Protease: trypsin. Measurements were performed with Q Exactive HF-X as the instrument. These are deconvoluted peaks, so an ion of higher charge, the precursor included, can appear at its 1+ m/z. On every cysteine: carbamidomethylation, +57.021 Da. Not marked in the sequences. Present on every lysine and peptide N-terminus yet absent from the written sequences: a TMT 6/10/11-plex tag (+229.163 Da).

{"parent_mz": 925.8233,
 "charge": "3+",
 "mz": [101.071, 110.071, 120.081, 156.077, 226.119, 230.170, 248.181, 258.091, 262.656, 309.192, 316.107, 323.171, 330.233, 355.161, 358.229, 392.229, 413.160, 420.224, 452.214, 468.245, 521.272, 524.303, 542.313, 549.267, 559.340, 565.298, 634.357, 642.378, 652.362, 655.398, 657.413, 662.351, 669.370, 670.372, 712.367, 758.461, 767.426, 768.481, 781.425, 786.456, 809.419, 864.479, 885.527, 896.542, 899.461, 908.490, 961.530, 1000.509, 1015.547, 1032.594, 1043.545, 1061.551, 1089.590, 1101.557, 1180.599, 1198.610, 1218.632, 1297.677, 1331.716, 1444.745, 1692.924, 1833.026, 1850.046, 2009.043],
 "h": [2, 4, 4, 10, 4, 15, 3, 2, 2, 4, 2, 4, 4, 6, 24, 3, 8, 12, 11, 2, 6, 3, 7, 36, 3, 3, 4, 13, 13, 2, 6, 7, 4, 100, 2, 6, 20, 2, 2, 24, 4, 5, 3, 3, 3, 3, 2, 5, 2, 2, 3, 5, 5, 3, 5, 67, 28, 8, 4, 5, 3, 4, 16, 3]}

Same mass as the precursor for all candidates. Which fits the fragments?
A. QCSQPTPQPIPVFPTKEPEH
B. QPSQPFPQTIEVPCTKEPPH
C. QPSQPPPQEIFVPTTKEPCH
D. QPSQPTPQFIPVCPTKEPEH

It is C, QPSQPPPQEIFVPTTKEPCH.

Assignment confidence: confident, 99%
Assignments:
- b4, 670.372
- y8, 1198.610
- int PPPQE, 549.267
- b9, 1218.632
- b1, 358.229
- int PTTKE, 786.456
- b5, 767.426
- tag ion, 230.170
- a4, 642.378
- b4-H2O, 652.362
- int QPPP, 420.224
- int PPQE, 452.214
- y1, 156.077
- y9, 1297.677
- y3, 413.160
- int PPPQEI, 662.351
- b3, 542.313
- int PTTK, 657.413
- int PQE, 355.161
- b8, 1089.590
- y6, 1000.509
- y10, 1444.745
- b6, 864.479
- y8-H2O, 1180.599
- b10, 1331.716
- int QPP, 323.171
- Imm-F, 120.081
- Imm-H, 110.071
- a1, 330.233
- int QP, 226.119
- int PPQEI, 565.298
- y7, 1101.557
- y5, 899.461
- b3-H2O, 524.303
- y15, 2009.043
- int PC, 258.091
- Imm-Q, 101.071
- b7, 961.530
- int PQEI, 468.245
- y2, 316.107
- int PPQEIF, 712.367